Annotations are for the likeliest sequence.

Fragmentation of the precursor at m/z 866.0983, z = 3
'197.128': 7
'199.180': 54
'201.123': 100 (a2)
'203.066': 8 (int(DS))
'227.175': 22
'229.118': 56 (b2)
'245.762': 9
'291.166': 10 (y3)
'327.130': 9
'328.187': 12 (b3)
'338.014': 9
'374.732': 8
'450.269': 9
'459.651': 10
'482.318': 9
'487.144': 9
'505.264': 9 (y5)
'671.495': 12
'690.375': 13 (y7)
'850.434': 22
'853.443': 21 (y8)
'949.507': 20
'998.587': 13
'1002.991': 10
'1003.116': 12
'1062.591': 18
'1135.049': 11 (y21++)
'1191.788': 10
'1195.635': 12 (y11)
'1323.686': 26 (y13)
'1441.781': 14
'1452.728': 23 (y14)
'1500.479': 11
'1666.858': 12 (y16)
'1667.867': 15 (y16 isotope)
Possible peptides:
- DLVWDSDVTIEGATLQYGKDVSGK: 0.90
PTMs: none | Chemical formula: C114H178N28O41 | Calculated monoisotopic mass: 2595.2704 Da | Precursor error: +1.0 ppm | Share of listed intensity explained: 53% | Cleavages seen: 10 of 23 | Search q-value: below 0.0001 | From protein: Porin domain-containing protein (CT0893, Q8KE01) | Protein positions: 158-181 | Species: Chlorobaculum tepidum | Observed mass: 2595.273 Da | Order taken from the database: D1-L2, W4-V8, T9-I10, G12-A13, T14-Q16, G18-K19, D20-V21, S22-K24

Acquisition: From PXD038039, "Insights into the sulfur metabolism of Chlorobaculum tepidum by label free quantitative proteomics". Source organism: Chlorobaculum tepidum TLS. Experimental condition: material: whole cell lysate; time: 40 hours post incubation. For digestion, trypsin was used. Fragmented using HCD.